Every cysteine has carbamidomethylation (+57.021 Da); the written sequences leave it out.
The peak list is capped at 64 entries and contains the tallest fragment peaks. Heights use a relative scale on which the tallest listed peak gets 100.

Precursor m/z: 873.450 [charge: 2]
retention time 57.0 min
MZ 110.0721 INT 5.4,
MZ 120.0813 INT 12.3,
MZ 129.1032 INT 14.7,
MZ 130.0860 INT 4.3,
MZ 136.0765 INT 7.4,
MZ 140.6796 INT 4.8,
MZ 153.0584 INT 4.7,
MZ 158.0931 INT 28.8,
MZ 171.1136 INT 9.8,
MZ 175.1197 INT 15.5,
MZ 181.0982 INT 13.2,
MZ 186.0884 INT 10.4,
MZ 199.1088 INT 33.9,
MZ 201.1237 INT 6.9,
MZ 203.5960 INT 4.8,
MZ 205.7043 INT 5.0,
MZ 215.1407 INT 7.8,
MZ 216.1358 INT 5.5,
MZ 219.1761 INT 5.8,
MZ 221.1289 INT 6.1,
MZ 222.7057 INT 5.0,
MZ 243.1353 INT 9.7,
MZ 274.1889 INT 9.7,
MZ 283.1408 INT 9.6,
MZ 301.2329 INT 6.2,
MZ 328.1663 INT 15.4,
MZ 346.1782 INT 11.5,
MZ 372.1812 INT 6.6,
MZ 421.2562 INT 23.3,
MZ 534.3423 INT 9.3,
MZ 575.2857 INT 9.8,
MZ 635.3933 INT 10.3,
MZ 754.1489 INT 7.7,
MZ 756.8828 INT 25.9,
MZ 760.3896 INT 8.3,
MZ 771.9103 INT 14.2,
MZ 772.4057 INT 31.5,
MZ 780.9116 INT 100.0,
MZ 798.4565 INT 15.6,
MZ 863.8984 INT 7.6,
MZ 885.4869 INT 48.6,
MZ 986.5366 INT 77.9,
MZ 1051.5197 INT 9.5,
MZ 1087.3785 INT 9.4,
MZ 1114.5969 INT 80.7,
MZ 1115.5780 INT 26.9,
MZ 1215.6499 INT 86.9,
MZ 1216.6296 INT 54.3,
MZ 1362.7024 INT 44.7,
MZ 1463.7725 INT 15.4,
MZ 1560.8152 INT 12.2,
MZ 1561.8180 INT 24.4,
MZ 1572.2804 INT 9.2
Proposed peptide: NAPTFTQTSYTLFVR, probability 99%
Calculated mass: 1744.8784 Da; Share of listed intensity explained: 70%; Bonds covered: 13 of 14; Residues whose order the peaks leave open: N1-A2
Fragment assignments:
Imm-F: 120.0813
Imm-Y: 136.0765
a2: 158.0931
int(PT-CO): 171.1136
y1: 175.1197
int(PT-H2O): 181.0982
b2: 186.0884
int(PT): 199.1088
int(TL): 215.1407
y2: 274.1889
b3: 283.1408
int(PTF-H2O): 328.1663
int(PTF): 346.1782
y3: 421.2562
y4: 534.3423
int(PTFTQ): 575.2857
y5: 635.3933
y13-H2O++: 771.9103
y13++: 780.9116
y6: 798.4565
y7: 885.4869
y8: 986.5366
y9: 1114.5969
y10: 1215.6499
y11: 1362.7024
y12: 1463.7725
y13: 1560.8152

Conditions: Organism: Homo sapiens. MS2 fragmentation method: HCD.